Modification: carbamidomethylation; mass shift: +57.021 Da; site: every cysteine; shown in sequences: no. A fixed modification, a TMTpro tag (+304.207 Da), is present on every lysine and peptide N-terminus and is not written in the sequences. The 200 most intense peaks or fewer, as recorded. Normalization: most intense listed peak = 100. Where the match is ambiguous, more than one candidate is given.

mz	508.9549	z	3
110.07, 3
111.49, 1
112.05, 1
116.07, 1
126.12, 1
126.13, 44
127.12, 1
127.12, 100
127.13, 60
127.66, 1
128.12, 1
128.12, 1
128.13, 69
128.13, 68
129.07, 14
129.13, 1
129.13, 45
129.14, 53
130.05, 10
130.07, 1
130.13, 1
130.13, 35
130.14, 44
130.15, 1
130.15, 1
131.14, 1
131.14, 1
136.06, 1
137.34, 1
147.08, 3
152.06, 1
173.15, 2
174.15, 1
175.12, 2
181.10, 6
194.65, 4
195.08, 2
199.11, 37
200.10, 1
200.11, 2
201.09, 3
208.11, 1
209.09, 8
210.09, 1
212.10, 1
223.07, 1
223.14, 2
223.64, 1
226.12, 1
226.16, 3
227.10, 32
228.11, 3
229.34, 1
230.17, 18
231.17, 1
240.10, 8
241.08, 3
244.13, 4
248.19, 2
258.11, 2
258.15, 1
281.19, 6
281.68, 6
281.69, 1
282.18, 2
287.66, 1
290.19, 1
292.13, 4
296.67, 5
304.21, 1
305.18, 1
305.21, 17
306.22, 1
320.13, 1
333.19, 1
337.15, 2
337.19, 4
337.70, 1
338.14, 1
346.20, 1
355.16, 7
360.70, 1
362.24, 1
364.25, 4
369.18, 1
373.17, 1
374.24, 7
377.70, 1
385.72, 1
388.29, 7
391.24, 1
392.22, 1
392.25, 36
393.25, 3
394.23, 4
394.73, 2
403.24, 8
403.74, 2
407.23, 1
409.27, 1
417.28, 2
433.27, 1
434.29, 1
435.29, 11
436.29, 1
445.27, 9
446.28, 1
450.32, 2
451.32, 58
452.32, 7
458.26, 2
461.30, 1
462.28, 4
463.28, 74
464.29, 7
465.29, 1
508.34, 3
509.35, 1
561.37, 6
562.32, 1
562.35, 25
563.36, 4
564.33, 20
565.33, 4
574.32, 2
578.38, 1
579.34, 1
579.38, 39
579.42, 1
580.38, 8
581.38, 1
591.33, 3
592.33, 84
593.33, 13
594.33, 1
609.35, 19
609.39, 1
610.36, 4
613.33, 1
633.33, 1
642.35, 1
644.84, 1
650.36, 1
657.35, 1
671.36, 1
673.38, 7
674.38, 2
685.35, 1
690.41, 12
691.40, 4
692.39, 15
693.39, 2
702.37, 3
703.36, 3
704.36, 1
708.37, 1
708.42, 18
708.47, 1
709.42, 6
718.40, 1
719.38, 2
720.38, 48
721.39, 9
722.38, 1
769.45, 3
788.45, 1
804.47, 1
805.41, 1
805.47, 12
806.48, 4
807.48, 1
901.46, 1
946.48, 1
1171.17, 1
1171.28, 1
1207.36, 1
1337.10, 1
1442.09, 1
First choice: SAEQPEQK (99%)
PTMs: only the fixed ones; Monoisotopic mass: 1523.8441 Da; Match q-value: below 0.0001; Protein: A-kinase anchor protein 12 (AKAP12, Q02952); Position in protein: 868-875; Precursor neutral mass: 1523.843 Da
Peak annotations: 451.32 -> y1, 226.16 -> y1²⁺, 579.38 -> y2, 290.19 -> y2²⁺, 708.42 -> y3, 805.47 -> y4, 403.24 -> y4²⁺, 392.25 -> b1, 463.28 -> b2, 592.33 -> b3, 720.38 -> b4, 946.48 -> b6, 434.29 -> y1-NH3, 561.37 -> y2-H2O, 562.35 -> y2-NH3, 281.68 -> y2-NH3²⁺, 690.41 -> y3-H2O, 691.40 -> y3-NH3, 346.20 -> y3-NH3²⁺, 788.45 -> y4-NH3, 394.23 -> y4-H2O²⁺, 394.73 -> y4-NH3²⁺, 458.26 -> y5-H2O²⁺, 445.27 -> b2-H2O, 574.32 -> b3-H2O, 702.37 -> b4-H2O, 703.36 -> b4-NH3, 364.25 -> a1, 435.29 -> a2, 564.33 -> a3, 692.39 -> a4, 199.11 -> internal PE-CO, 201.09 -> internal AE, 209.09 -> internal PE-H2O, 226.12 -> internal QP, 227.10 -> internal PE, 240.10 -> internal EQ-H2O, 258.11 -> internal EQ, 337.15 -> internal EQP-H2O, 355.16 -> internal EQP, 305.21 -> intact tag, 126.12 -> reporter ion, 126.13 -> reporter ion, 127.12 -> reporter ion, 127.12 -> reporter ion, 127.13 -> reporter ion, 128.12 -> reporter ion, 128.12 -> reporter ion, 128.13 -> reporter ion, 128.13 -> reporter ion, 129.13 -> reporter ion, 129.13 -> reporter ion, 129.14 -> reporter ion, 130.13 -> reporter ion, 130.13 -> reporter ion, 130.14 -> reporter ion, 130.15 -> reporter ion, 131.14 -> reporter ion, 131.14 -> reporter ion, 200.11 -> internal PE-CO M+1, 210.09 -> internal PE-H2O M+1, 228.11 -> internal PE M+1, 282.18 -> y2-NH3²⁺ M+1, 306.22 -> intact tag M+1, 393.25 -> b1 M+1, 403.74 -> y4²⁺ M+1, 436.29 -> a2 M+1, 446.28 -> b2-H2O M+1, 452.32 -> y1 M+1, 464.29 -> b2 M+1, 465.29 -> b2 M+2, 563.36 -> y2-NH3 M+1, 565.33 -> a3 M+1, 580.38 -> y2 M+1, 581.38 -> y2 M+2, 593.33 -> b3 M+1, 594.33 -> b3 M+2, 693.39 -> a4 M+1, 704.36 -> b4-NH3 M+1, 709.42 -> y3 M+1, 721.39 -> b4 M+1, 806.48 -> y4 M+1, 807.48 -> y4 M+2

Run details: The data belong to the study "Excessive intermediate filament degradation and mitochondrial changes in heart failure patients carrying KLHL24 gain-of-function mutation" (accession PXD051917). Derived from Homo sapiens. Digest: trypsin. The fragmentation method was HCD, and the measurements were made on Orbitrap Exploris 480.